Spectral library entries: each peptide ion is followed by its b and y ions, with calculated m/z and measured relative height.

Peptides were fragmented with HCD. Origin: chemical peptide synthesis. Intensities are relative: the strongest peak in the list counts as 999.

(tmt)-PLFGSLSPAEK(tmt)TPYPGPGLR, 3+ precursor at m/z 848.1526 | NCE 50
175.119	861	y1
327.223	187	b1
440.307	999	b2
442.277	187	y4
499.299	150	y5
587.375	537	b3
596.352	612	y6
644.397	400	b4
731.429	861	b5
844.513	212	b6
856.468	612	y8
931.545	162	b7
957.515	100	y9

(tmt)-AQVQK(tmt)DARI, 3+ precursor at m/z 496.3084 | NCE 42
132.102	30	y1
288.203	30	y2
301.207	170	b1
359.240	829	y3
429.266	400	b2
474.267	30	y4
507.329	90	b5++
528.334	170	b3
564.843	999	b6++
593.859	20	y8++
600.361	140	b7++
656.393	120	b4
959.584	20	y6

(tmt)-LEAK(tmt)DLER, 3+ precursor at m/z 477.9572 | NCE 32
175.119	420	y1
304.162	10	y2
343.254	50	b1
417.246	390	y3
445.269	10	y5++
450.800	70	b4++
472.297	120	b2
480.787	110	y6++
508.313	999	b5++
532.273	20	y4
543.334	20	b3
545.309	90	y7++
564.855	210	b6++
629.376	549	b7++

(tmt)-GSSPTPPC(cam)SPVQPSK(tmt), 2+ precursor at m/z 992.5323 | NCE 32
287.192	50	b1
374.224	120	b2
376.276	170	y1
461.256	380	b3
463.308	30	y2
558.308	10	b4
560.361	999	y3
614.831	20	y9++
659.356	839	b5
663.358	599	y10++
688.419	210	y4
756.409	20	b6
762.408	30	y12++
787.488	10	y5
805.924	30	y13++
884.540	320	y6
971.572	130	y7
1013.492	90	b8
1100.524	180	b9
1131.603	50	y8
1228.656	130	y9
1296.646	120	b11
1325.708	569	y10
1424.704	260	b12
1523.809	100	y12
1608.789	20	b14
1610.841	30	y13

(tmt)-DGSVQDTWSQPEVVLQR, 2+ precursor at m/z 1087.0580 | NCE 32
175.119	270	y1
303.178	100	y2
345.197	460	b1
402.219	60	b2
416.262	160	y3
489.251	330	b3
515.330	160	y4
588.319	340	b4
614.398	180	y5
716.378	220	b5
831.405	999	b6
840.494	599	y7
932.452	250	b7
968.552	120	y8
1118.532	140	b8
1205.564	100	b9
1241.664	160	y10
1333.622	230	b10
1342.711	430	y11
1457.738	90	y12
1559.718	40	b12
1585.797	40	y13

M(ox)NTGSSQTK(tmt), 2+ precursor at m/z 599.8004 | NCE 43
262.086	739	b2
363.133	110	b3
376.276	689	y1
477.323	999	y2
605.382	400	y3
692.414	539	y4
779.446	250	y5
836.468	539	y6
937.515	190	y7